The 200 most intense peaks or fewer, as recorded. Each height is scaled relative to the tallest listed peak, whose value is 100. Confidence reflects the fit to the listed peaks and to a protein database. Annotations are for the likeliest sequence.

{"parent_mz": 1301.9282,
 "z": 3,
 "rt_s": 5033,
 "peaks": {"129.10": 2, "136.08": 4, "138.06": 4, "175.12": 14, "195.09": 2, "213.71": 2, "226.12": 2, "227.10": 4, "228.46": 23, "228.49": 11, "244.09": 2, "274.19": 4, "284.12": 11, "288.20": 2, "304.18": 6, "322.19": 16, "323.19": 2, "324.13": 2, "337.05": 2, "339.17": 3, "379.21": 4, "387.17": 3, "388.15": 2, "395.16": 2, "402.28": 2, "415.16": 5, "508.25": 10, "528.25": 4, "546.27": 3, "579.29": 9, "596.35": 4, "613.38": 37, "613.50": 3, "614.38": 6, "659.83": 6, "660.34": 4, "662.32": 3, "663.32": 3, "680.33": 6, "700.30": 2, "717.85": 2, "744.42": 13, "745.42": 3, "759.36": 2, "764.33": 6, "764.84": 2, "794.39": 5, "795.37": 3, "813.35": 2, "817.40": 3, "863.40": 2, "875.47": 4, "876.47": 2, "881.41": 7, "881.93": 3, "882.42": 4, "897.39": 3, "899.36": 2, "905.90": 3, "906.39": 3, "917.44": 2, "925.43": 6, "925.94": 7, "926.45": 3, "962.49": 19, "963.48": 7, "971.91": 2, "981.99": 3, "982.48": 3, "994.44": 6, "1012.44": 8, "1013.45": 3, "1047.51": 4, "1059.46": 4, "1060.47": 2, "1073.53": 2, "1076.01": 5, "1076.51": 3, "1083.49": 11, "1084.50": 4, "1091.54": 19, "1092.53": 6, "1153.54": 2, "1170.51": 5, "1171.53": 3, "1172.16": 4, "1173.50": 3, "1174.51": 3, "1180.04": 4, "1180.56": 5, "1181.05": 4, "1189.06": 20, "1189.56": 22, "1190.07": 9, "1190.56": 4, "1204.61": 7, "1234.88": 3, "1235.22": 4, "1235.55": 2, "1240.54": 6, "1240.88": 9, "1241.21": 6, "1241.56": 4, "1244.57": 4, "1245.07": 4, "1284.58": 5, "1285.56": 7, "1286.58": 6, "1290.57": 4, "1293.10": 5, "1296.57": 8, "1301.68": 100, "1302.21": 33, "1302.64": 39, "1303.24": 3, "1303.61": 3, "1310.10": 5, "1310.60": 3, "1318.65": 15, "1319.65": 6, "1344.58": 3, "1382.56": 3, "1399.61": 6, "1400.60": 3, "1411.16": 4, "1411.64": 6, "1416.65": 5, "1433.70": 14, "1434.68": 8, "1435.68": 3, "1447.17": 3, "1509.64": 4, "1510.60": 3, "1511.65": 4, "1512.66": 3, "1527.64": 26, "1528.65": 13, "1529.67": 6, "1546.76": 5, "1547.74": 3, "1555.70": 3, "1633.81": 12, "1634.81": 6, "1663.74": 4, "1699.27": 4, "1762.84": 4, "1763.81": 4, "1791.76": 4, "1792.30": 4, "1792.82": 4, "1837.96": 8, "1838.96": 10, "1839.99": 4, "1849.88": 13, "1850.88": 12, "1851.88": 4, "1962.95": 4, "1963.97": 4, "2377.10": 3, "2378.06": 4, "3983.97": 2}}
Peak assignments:
175.12,y1
195.09,HG internal
226.12,QP internal
227.10,PE internal
274.19,y2
284.12,PEG internal
304.18,b3-H2O
322.19,b3
323.19,b3 isotope
324.13,HGE internal
379.21,b4
388.15,ASDN internal
402.28,y3
415.16,PEGM internal
508.25,b5
528.25,PEGMI internal
546.27,y9++
579.29,b6
596.35,y5-NH3
613.38,y5
614.38,y5 isotope
659.83,y11++
660.34,y11++ isotope
662.32,b7-H2O
680.33,b7
700.30,b14++
744.42,y6
745.42,y6 isotope
764.33,b15++
764.84,b15++ isotope
794.39,b8
817.40,y14++
863.40,b9-H2O
875.47,y7
876.47,y7 isotope
881.41,b9
881.93,y15++
882.42,y15++ isotope
905.90,b18++
925.43,y16++
962.49,y8
981.99,y17++
994.44,b10-H2O
1012.44,b10
1013.45,b10 isotope
1047.51,y18++
1073.53,y9-H2O
1076.01,y19++
1076.51,y19++ isotope
1083.49,b11
1084.50,b11 isotope
1091.54,y9
1170.51,b12
1180.04,y21-H2O++
1180.56,y21-NH3++
1189.06,y21++
1189.56,y21++ isotope
1190.07,y21++ 2nd isotope
1204.61,y10
1240.54,y34+++
1240.88,y34+++ isotope
1244.57,y22-NH3++
1245.07,y22-NH3++ isotope
1285.56,b13
1310.10,y23++
1310.60,y23++ isotope
1318.65,y11
1319.65,y11 isotope
1382.56,b14-NH3
1399.61,b14
1411.16,y25++
1416.65,y12-NH3
1433.70,y12
1509.64,b15-H2O
1510.60,b15-NH3
1527.64,b15
1528.65,b15 isotope
1529.67,b15 2nd isotope
1546.76,y13
1555.70,y28++
1633.81,y14
1634.81,y14 isotope
1762.84,y15
1791.76,y33++
1849.88,y16
1850.88,y16 isotope
1851.88,y16 2nd isotope
1962.95,y17
1963.97,y17 isotope
2377.10,y21
Proposed peptide: ALHGEATNSMASDNQPEGMISESLDNLESMMPNKVR
How sure: near certain
Modifications: none
Monoisotopic mass: 3902.7543 Da
Precursor mass error: +2.2 ppm
Bond coverage: 32 of 35
Taxon: Homo sapiens
Observed mass: 3902.763 Da
Order not fixed by the main ion series: A1-L2, P16-E17, P32-N33

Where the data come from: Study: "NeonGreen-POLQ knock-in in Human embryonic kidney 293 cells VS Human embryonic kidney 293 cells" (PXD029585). Organism: Homo sapiens. Recorded for this sample: strain: HEK-293T; material: nuclear extract; extract: mNeonGreen-Trap immunoprecipitation. Proteins were digested with trypsin. Instrument = Orbitrap Exploris 480; fragmentation = HCD.